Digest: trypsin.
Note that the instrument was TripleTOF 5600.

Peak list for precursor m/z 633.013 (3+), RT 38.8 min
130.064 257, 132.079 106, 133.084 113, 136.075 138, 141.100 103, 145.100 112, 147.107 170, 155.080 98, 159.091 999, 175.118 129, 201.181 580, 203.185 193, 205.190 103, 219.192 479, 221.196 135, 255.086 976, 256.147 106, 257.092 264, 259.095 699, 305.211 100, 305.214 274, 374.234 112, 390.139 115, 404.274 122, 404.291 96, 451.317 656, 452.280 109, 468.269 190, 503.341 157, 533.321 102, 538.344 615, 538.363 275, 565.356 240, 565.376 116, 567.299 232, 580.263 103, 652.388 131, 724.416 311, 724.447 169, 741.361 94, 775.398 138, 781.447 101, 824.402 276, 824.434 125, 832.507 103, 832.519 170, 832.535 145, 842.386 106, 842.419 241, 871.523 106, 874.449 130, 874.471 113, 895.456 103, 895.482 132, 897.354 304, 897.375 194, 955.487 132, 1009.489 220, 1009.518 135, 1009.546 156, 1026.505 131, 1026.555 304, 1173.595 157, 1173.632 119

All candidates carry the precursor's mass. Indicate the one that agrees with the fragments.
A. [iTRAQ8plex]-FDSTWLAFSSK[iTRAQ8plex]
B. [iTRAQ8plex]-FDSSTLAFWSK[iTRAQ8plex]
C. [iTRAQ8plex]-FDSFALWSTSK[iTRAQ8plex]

B, that is, [iTRAQ8plex]-FDSSTLAFWSK[iTRAQ8plex].

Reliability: 99%
Annotation:
ion	m/z
y1	451.32
y2	538.34
y3	724.42
b1	452.28
b2	567.30
b4	741.36
b5	842.42
b6	955.49
b7	1026.56
b8	1173.60
b5-H2O	824.40
immonium W	159.09
cleaved tag	305.21